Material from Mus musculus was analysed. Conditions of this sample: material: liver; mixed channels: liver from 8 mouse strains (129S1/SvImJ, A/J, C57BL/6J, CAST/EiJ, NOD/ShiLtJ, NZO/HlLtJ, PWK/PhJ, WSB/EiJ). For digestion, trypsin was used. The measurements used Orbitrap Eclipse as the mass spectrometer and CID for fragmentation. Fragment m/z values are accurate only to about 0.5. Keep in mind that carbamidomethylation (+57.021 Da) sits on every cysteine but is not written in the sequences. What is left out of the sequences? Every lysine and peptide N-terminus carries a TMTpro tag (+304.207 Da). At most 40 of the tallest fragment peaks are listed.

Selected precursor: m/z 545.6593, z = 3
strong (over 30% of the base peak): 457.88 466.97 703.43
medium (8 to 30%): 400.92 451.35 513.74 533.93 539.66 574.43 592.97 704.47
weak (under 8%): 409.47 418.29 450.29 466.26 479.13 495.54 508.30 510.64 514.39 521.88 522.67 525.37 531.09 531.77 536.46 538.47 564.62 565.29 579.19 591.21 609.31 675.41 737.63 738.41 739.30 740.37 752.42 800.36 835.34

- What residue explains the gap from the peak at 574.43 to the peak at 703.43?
  The peaks are 129.00 apart, matching glutamate (E) with residue mass 129.04.

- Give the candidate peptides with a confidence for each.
  GIVEPPEGTK (prob. 0.99)

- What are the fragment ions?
  466.97 y6^2+
457.88 y6-18^2+
703.43 b4
704.47 b4 13C
592.97 b9^2+
539.66 precursor-18^3+
451.35 y1
400.92 b5^2+
574.43 b3
513.74 b7^2+
609.31 y3
418.29 y5^2+

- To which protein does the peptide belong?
  Cytidine monophosphate-N-acetylneuraminic acid hydroxylase (Cmah, Q61419), residues 419 to 428.

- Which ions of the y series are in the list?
  y1, y3, y5 and y6.